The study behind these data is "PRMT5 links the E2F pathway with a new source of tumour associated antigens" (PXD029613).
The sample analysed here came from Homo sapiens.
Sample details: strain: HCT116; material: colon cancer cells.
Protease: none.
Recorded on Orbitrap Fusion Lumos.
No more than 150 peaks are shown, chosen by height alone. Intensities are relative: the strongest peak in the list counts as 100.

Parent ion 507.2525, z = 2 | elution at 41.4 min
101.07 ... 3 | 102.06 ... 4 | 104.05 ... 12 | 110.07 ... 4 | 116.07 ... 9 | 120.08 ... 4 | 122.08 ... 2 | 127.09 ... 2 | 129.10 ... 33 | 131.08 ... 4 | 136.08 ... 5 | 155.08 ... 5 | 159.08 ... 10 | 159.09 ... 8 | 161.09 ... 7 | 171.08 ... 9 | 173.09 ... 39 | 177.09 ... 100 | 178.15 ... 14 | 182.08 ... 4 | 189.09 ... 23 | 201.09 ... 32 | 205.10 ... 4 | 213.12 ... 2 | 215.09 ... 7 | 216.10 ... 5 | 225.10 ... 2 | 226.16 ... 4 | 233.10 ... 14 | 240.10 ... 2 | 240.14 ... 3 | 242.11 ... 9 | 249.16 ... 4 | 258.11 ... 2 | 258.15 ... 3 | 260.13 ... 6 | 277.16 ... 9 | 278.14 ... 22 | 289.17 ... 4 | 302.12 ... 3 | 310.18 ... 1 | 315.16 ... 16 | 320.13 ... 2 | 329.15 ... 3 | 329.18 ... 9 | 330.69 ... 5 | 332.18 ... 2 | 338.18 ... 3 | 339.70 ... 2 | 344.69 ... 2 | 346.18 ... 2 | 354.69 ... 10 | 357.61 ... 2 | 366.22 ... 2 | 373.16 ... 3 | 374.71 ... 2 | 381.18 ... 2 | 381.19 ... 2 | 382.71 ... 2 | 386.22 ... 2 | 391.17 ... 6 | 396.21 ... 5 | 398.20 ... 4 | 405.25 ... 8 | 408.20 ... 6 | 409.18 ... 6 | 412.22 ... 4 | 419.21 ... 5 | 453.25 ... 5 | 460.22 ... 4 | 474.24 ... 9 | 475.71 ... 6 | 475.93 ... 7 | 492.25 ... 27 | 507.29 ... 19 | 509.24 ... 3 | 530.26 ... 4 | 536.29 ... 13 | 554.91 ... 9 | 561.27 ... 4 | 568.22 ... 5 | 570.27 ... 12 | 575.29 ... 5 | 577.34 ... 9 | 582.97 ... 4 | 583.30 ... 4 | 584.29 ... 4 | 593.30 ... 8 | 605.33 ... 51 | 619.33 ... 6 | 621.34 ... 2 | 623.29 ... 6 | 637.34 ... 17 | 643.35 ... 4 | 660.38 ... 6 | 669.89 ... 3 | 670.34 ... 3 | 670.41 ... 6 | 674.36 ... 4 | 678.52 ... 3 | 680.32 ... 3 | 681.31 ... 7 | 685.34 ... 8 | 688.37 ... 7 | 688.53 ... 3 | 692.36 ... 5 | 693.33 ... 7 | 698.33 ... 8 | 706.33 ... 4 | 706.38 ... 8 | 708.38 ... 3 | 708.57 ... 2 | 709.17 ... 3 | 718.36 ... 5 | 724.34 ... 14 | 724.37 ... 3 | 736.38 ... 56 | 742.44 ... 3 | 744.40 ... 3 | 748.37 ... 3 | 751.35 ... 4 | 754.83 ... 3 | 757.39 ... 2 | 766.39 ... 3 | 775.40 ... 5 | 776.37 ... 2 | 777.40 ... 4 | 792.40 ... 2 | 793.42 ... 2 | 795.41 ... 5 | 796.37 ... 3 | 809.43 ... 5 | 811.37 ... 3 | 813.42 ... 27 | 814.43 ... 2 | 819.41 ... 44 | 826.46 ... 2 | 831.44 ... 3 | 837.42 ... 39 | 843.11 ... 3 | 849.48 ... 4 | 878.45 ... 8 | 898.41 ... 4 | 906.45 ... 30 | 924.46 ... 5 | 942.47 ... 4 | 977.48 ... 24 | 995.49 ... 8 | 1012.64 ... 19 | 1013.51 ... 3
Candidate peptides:
1) AEKYIMTSA (99%)
Calculated mass: 1012.4899 Da
Precursor mass error: +0.5 ppm
Explained intensity: 56%
Cleavages seen: 8 of 8
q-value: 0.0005
Protein match: Intraflagellar transport protein 88 homolog (IFT88, Q13099)
Neutral mass: 1012.490 Da
Peak identities: 102.06 = immonium E | 104.05 = immonium M | 136.08 = immonium Y | 159.08 = y(2)-H2O+ | 161.09 = internal TS-CO | 171.08 = internal TS-H2O | 173.09 = a(2)+ | 177.09 = y(2)+ | 189.09 = internal TS | 201.09 = b(2)+ | 205.10 = internal MT-CO | 215.09 = internal MT-H2O | 233.10 = internal MT | 240.14 = internal EK-H2O | 249.16 = internal YI-CO | 258.15 = internal EK | 260.13 = y(3)-H2O+ | 277.16 = internal YI | 278.14 = y(3)+ | 302.12 = internal MTS-H2O | 320.13 = internal MTS | 329.18 = b(3)+ | 346.18 = internal IMT | 391.17 = y(4)-H2O+ | 405.25 = internal KYI | 408.20 = internal YIM | 409.18 = y(4)+ | 419.21 = b(7)++ | 474.24 = b(4)-H2O+ | 492.25 = b(4)+ | 509.24 = internal YIMT | 536.29 = internal KYIM | 577.34 = a(5)+ | 605.33 = b(5)+ | 708.38 = a(6)+ | 718.36 = b(6)-H2O+ | 736.38 = b(6)+ | 795.41 = y(7)-H2O+ | 809.43 = a(7)+ | 813.42 = y(7)+ | 814.43 = y(7)+ M+1 | 819.41 = b(7)-H2O+ | 837.42 = b(7)+ | 906.45 = b(8)-H2O+ | 924.46 = b(8)+ | 942.47 = y(8)+
Apparently also in the isolation window: AEQTMSHLP/2 at m/z 507.24, with 116.07 = y(1)+ | 329.15 = b(3)+ | 366.22 = y(3)+ | 453.25 = y(4)+ | 584.29 = y(5)+ | 685.34 = y(6)+ | 898.41 = b(8)+